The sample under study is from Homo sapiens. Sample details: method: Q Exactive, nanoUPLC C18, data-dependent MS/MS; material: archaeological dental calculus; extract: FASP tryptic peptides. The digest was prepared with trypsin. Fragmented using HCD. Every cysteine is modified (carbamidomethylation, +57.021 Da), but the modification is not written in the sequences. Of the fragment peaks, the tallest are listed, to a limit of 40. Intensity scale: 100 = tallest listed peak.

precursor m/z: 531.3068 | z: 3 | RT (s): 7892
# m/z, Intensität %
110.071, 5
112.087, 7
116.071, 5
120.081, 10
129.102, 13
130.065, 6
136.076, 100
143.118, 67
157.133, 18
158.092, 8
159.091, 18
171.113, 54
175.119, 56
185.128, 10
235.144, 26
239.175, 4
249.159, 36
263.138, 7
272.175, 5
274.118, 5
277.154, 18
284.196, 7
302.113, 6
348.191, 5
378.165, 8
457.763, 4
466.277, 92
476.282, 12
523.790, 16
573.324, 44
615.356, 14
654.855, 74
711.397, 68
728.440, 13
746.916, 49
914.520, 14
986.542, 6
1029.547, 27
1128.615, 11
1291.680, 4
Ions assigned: 112.087 R-NH3 immonium | 136.076 Y immonium | 143.118 a(2) | 157.133 internal AL-CO | 158.092 y(1)-NH3 | 159.091 W immonium | 171.113 b(2) | 175.119 y(1) | 185.128 internal AL | 235.144 internal YV-CO | 249.159 internal LY-CO | 263.138 internal YV | 274.118 internal DW-CO | 277.154 internal LY | 284.196 b(3) | 302.113 internal DW | 348.191 internal ALY | 378.165 internal YVD | 457.763 y(7)-NH3^2+ | 466.277 y(7)^2+ | 476.282 y(4) | 523.790 y(8)^2+ | 573.324 y(9)^2+ | 615.356 y(5)-NH3 | 654.855 y(10)^2+ | 711.397 y(11)^2+ | 728.440 y(6)-NH3 | 746.916 y(12)^2+ | 914.520 y(7)-NH3 | 1029.547 y(8)-NH3 | 1128.615 y(9)-NH3 | 1291.680 y(10)-NH3
Match: VALYVDWIRSTLR
Reliability: secure, 99%
Mods: none
Elemental formula: C74H118N20O19
Mass error: +6.5 ppm
Bond coverage: 8 of 12
From protein: Myeloblastin (PRTN3, P24158)
Taxon: Homo sapiens
Stretches of unproven order: W7-R9, S10-L12